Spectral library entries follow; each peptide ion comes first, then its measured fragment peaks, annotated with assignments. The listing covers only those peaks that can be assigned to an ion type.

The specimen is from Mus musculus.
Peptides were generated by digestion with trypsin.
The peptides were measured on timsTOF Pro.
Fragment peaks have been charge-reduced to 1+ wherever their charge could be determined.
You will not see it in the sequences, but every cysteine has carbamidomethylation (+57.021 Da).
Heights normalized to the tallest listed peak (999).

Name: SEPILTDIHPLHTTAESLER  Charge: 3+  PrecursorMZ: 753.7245
(2043.085, 999) = y18
(2025.071, 99) = y18-H2O
(1946.040, 96) = y17
(1832.948, 371) = y16
(1814.944, 36) = y16-H2O
(1719.863, 171) = y15
(1702.854, 13) = y15-NH3
(1618.818, 50) = y14
(1503.793, 68) = y13
(1390.710, 41) = y12
(1253.646, 157) = y11
(1235.630, 25) = y11-H2O
(1043.503, 55) = y9
(906.451, 28) = y8
(805.402, 22) = y7
(704.361, 16) = y6
(540.300, 39) = b5
(522.284, 14) = b5-H2O
(467.226, 13) = int. TDIH
(427.216, 16) = b4
(324.230, 11) = int. PIL
(314.132, 17) = b3
Est. probability: 99%

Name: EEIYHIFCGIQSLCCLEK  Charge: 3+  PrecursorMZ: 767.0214
(1262.581, 308) = b10
(1149.504, 183) = b9
(1131.490, 136) = b9-H2O
(1037.473, 385) = y8
(1020.448, 262) = y8-NH3
(1019.461, 232) = y8-H2O
(932.443, 78) = b7
(914.441, 245) = b7-H2O
(909.416, 999) = y7
(822.373, 382) = y6
(785.385, 119) = b6
(739.338, 86) = b12++
(709.301, 364) = y5
(672.294, 196) = b5
(654.281, 153) = b5-H2O
(575.254, 118) = b9++
(549.267, 153) = y4
(546.755, 101) = b8++
(521.185, 154) = int. SLCC
(519.242, 143) = y8++
(354.162, 75) = b3-H2O
Est. probability: 99%